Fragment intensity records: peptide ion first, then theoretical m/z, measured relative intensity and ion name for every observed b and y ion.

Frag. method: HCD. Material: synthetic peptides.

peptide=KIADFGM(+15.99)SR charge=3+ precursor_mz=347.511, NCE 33
<peaks>
175.119=71 y1;
205.097=5 y3^2+;
242.186=9 b2;
262.151=95 y2;
307.142=2 y5^2+;
313.223=17 b3;
409.186=35 y3;
428.250=100 b4;
466.208=64 y4;
575.319=7 b5;
613.276=4 y5;
632.340=4 b6;
728.303=2 y6
</peaks>

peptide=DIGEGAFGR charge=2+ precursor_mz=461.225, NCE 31
<peaks>
175.119=4 y1;
229.118=15 b2;
232.140=3 y2;
286.140=6 b3;
379.209=5 y3;
403.711=1 y8^2+;
415.182=1 b4;
450.246=4 y4;
507.267=37 y5;
636.310=9 y6;
693.331=100 y7
</peaks>

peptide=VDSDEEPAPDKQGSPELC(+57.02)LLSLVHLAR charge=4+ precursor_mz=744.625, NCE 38
<peaks>
175.119=16 y1;
215.103=47 b2;
246.156=14 y2;
248.653=11 y4^2+;
298.187=6 y5^2+;
302.135=5 b3;
354.729=4 y6^2+;
359.240=18 y3;
398.245=9 y7^2+;
417.162=5 b4;
454.787=7 y8^2+;
496.299=51 y4;
507.625=2 y13^3+;
511.329=3 y9^2+;
546.204=4 b5;
591.345=6 y10^2+;
595.367=44 y5;
647.887=4 y11^2+;
675.247=4 b6;
708.452=27 y6;
711.721=2 y19^3+;
760.935=10 y13^2+;
795.484=100 y7;
804.451=2 y14^2+;
843.337=2 b8;
896.991=1 y16^2+;
908.568=66 y8;
934.460=2 b26^3+;
961.038=2 y17^2+;
1021.652=28 y9;
1067.078=8 y19^2+;
1102.596=2 y20^2+;
1151.123=5 y21^2+;
1181.682=28 y10;
1294.766=8 y11;
1423.809=3 y12;
1520.862=10 y13;
1664.915=3 y15
</peaks>

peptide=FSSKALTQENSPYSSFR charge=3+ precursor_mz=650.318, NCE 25
<peaks>
175.119=7 y1;
235.108=13 b2;
322.187=2 y2;
368.205=2 b7^2+;
378.687=52 y6^2+;
409.219=9 y3;
422.203=14 y7^2+;
432.235=5 b8^2+;
479.225=3 y8^2+;
496.251=20 y4;
496.756=9 b9^2+;
521.272=4 b5;
553.777=12 b10^2+;
597.293=35 b11^2+;
634.356=16 b6;
658.299=5 y11^2+;
659.315=19 y5;
735.404=9 b7;
756.367=100 y6;
843.400=26 y7;
857.923=9 y15^2+;
863.462=11 b8;
901.439=7 y16^2+;
957.442=14 y8;
992.505=11 b9;
1086.485=7 y9;
1106.548=5 b10;
1193.580=7 b11
</peaks>

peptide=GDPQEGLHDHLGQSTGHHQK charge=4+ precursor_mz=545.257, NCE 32
<peaks>
147.113=9 y1;
173.056=28 b2;
275.171=6 y2;
397.699=5 y7^2+;
410.543=4 y11^3+;
412.230=12 y3;
494.571=11 y13^3+;
546.781=14 y10^2+;
551.273=24 y15^3+;
594.287=31 y16^3+;
606.311=14 y5;
615.310=18 y11^2+;
636.974=16 y17^3+;
669.324=100 y18^3+;
672.824=15 y12^2+;
707.358=10 y6;
794.390=8 y7;
826.406=9 y15^2+;
890.927=12 y16^2+;
979.470=7 y9
</peaks>

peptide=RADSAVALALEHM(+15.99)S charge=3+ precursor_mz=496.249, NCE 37
<peaks>
106.050=5 y1;
228.146=2 b2;
253.085=14 y2;
300.659=5 b6^2+;
316.639=2 y5^2+;
336.177=6 b7^2+;
343.172=15 b3;
390.144=42 y3;
392.719=1 b8^2+;
430.204=18 b4;
501.242=99 b5;
519.187=14 y4;
600.310=88 b6;
632.271=19 y5;
671.347=100 b7;
703.308=26 y6;
784.431=13 b8;
816.392=5 y7;
855.468=7 b9;
887.429=3 y8
</peaks>

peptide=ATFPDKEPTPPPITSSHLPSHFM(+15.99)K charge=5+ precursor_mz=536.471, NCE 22
<peaks>
147.113=1 y1;
173.092=17 b2;
294.148=1 y2;
320.160=2 b3;
338.173=1 y8^3+;
381.684=4 y6^2+;
395.193=2 b7^2+;
396.194=1 y10^3+;
429.877=2 y11^3+;
438.226=2 y7^2+;
441.217=1 y3;
443.719=4 b8^2+;
494.243=11 b9^2+;
499.922=4 y13^3+;
506.755=1 y8^2+;
532.273=21 y14^3+;
542.769=1 b10^2+;
550.271=1 y9^2+;
564.624=100 y15^3+;
578.276=1 y4;
591.295=28 b11^2+;
593.787=3 y10^2+;
598.307=2 y16^3+;
630.657=3 y17^3+;
644.311=9 y11^2+;
660.335=1 b6;
700.853=1 y12^2+;
749.380=8 y13^2+;
754.712=1 y20^3+;
762.360=6 y6;
787.063=2 y21^3+;
789.378=5 b7;
797.906=8 y14^2+;
846.432=5 y15^2+;
875.444=1 y7;
987.478=4 b9
</peaks>